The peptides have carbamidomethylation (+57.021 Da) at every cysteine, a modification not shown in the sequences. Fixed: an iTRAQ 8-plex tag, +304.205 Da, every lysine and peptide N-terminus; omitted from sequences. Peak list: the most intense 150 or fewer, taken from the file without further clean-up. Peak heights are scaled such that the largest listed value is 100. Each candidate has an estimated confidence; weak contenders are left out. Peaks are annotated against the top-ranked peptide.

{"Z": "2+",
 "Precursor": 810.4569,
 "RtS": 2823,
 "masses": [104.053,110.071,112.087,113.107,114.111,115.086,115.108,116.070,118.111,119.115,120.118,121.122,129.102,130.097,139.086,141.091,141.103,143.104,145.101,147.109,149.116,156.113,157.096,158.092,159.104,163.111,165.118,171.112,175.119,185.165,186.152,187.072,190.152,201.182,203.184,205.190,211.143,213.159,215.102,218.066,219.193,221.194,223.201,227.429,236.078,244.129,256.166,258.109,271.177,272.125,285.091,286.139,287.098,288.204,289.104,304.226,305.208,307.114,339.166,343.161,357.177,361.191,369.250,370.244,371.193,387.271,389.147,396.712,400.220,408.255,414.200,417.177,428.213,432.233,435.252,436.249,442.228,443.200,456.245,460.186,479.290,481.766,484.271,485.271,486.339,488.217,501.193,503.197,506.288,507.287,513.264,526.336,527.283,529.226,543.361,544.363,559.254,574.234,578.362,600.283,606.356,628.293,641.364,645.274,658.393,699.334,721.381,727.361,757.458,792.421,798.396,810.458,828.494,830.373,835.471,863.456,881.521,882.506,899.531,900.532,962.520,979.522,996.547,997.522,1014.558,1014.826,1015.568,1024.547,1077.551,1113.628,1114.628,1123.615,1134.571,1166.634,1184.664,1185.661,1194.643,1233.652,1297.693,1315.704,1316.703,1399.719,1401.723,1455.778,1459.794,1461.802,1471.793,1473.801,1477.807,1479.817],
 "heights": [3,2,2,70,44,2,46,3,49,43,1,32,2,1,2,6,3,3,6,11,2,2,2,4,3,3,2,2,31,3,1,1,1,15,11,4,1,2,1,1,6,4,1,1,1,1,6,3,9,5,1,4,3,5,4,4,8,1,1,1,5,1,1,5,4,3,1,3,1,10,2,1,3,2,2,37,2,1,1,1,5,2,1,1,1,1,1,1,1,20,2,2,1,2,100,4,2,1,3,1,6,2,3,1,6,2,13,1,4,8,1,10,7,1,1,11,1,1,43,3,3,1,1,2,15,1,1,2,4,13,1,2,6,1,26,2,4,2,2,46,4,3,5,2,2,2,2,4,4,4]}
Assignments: 104.053 is immonium M, 112.087 is immonium R-NH3, 113.107 is reporter ion, 114.111 is reporter ion, 115.108 is reporter ion, 118.111 is reporter ion, 119.115 is reporter ion, 120.118 is reporter ion, 121.122 is reporter ion, 129.102 is internal GV-CO, 157.096 is internal GV, 158.092 is y1-NH3, 171.112 is internal AV, 175.119 is y1, 185.165 is internal VI-CO, 187.072 is internal DA, 213.159 is internal VI, 215.102 is internal VD, 256.166 is internal GVV, 258.109 is internal DAA, 271.177 is y2-NH3, 272.125 is internal VDG, 286.139 is internal AVD, 288.204 is y2, 343.161 is internal AVDG, 357.177 is internal AVDA, 369.250 is internal GVVI, 370.244 is y3-NH3, 371.193 is internal VDGV, 387.271 is y3, 408.255 is a1, 436.249 is b1, 479.290 is a2, 486.339 is y4, 507.287 is b2, 526.336 is y5-NH3, 543.361 is y5, 544.363 is y5 isotope, 578.362 is a3, 606.356 is b3, 641.364 is y6-NH3, 658.393 is y6, 721.381 is b4, 757.458 is y7, 792.421 is b5, 810.458 is parent++, 828.494 is y8, 835.471 is a6, 863.456 is b6, 881.521 is y9-H2O, 882.506 is y9-NH3, 899.531 is y9, 900.532 is y9 isotope, 962.520 is b7, 996.547 is y10-H2O, 997.522 is y10-NH3, 1014.558 is y10, 1015.568 is y10 isotope, 1077.551 is b8, 1113.628 is y11, 1114.628 is y11 isotope, 1134.571 is b9, 1184.664 is y12, 1185.661 is y12 isotope, 1233.652 is b10
Top candidate: MAVDAAVDGVVIR (confidence 99%)
Calculated monoisotopic mass: 1618.9019 Da | Precursor error: -1.7 ppm | Share of listed intensity explained: 75% | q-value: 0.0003 | Taxon: Capra hircus | Order not shown by the fragments: none

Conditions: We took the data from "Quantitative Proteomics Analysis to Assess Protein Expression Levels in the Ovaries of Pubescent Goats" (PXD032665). The material is from Capra hircus. Sample conditions: strain: Anhui white goat; material: ovary; itraq mix: prepubertal and pubertal ovaries. Proteolysis was carried out with trypsin. The experiment used Q Exactive HF as its mass spectrometer.